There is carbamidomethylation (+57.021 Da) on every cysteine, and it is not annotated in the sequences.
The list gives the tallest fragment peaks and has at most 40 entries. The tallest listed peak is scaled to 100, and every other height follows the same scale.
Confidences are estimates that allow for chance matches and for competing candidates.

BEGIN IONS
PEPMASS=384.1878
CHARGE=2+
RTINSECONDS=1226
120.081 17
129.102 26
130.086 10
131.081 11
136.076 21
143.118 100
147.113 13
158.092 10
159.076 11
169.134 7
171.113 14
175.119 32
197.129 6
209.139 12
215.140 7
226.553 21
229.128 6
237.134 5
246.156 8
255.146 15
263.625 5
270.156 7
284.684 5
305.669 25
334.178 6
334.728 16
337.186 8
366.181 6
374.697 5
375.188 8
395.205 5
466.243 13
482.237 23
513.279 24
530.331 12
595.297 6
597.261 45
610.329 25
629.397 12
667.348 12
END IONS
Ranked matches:
* GIDSYGR, probability 95%
Mods: none; Formula: C32H50N10O12; Theoretical neutral mass: 766.3610 Da; Cleavages seen: 4 of 6; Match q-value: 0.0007; Protein's organism: Fervidobacterium pennivorans; Observed mass: 766.361 Da
Ions assigned: 136.076 [imm. Y], 143.118 [a2], 158.092 [y1-NH3], 171.113 [b2], 175.119 [y1], 375.188 [precursor-H2O 2+], 395.205 [y3], 482.237 [y4], 597.261 [y5]

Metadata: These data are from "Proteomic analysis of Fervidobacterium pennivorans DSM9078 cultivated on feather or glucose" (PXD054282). Species: Fervidobacterium pennivorans DSM 9078. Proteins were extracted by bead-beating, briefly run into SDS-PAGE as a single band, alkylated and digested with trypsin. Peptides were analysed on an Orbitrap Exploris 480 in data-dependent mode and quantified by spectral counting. Conditions of this sample: strain: DSM 9078; genome: CP003260. Enzyme: trypsin. The instrument was Orbitrap Exploris 480.